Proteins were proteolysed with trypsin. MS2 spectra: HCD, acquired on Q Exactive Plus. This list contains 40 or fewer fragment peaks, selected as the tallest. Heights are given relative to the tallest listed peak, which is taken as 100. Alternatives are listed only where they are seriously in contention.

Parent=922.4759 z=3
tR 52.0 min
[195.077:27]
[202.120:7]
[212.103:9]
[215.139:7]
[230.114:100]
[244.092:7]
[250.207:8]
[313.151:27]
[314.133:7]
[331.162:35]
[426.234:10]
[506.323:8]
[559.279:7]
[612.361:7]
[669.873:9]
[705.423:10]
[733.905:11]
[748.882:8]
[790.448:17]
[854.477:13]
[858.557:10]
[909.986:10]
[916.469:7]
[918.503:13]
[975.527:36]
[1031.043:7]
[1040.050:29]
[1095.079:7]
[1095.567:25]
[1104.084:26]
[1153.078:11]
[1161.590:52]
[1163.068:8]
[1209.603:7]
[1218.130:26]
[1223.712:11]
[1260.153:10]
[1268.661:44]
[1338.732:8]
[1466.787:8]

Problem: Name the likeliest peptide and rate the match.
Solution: TQTLDQENQQLQDQLR[+6.0201]DAQQQVK[+4.0251], 99%

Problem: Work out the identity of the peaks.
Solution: 202.120 [a2], 212.103 [b2-H2O], 215.139 [TL internal], 230.114 [b2], 244.092 [DQ internal], 250.207 [y2], 313.151 [b3-H2O], 314.133 [b3-NH3], 331.162 [b3], 426.234 [b4-H2O], 506.323 [y4], 559.279 [b5], 612.361 [y10 2+], 669.873 [y11 2+], 705.423 [y6], 733.905 [y12 2+], 790.448 [y13 2+], 854.477 [y14 2+], 909.986 [y15-NH3 2+], 916.469 [precursor-H2O 3+], 918.503 [y15 2+], 975.527 [y16 2+], 1031.043 [y17-H2O 2+], 1040.050 [y17 2+], 1095.079 [y18-H2O 2+], 1095.567 [y18-NH3 2+], 1104.084 [y18 2+], 1153.078 [y19-NH3 2+], 1161.590 [y19 2+], 1209.603 [y20-NH3 2+], 1218.130 [y20 2+], 1223.712 [y10], 1260.153 [y21-NH3 2+], 1268.661 [y21 2+], 1338.732 [y11], 1466.787 [y12]

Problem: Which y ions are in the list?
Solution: y2, y4, y6, y10, y11, y12, y13, y14, y15, y16, y17, y18, y19, y20 and y21.

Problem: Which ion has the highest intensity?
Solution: m/z 230.114 is assigned as b2, that is, the first 2 residues (TQ), charge 1+.

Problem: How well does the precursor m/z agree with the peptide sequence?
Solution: Referenced to the computed m/z of 922.4734, the error is +2.7 ppm.